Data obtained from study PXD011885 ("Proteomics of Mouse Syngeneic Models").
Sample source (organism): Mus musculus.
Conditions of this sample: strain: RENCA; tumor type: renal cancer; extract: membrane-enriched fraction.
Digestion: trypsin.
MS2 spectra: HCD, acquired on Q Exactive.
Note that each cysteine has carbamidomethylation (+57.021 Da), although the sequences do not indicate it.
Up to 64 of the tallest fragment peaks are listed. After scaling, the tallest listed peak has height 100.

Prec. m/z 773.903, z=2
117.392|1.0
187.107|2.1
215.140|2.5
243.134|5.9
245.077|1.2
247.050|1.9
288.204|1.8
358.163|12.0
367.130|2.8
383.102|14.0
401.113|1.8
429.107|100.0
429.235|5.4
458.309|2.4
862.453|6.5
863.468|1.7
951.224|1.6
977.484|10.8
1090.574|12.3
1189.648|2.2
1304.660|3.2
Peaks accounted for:
| m/z | ion |
|---|---|
| 288.204 | y2 +LR |
| 458.309 | y4 +GI |
| 862.453 | y7 +SMW |
| 977.484 | y8 +D |
| 1090.574 | y9 +L |
| 1189.648 | y10 +V |
| 1304.660 | y11 +D |
| 243.134 | b2 +LE |
| 358.163 | b3 +D |
| 215.140 | a2 |
Call: LEDVLDSMWGILR
Est. probability: 0.99
Modified residues: none; Cleavages seen: 7 of 12; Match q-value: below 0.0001; Protein: Nesprin-2 (Syne2, Q6ZWQ0); Species: Mus musculus; Residues whose order the peaks leave open: L1-E2, S7-W9, G10-I11, L12-R13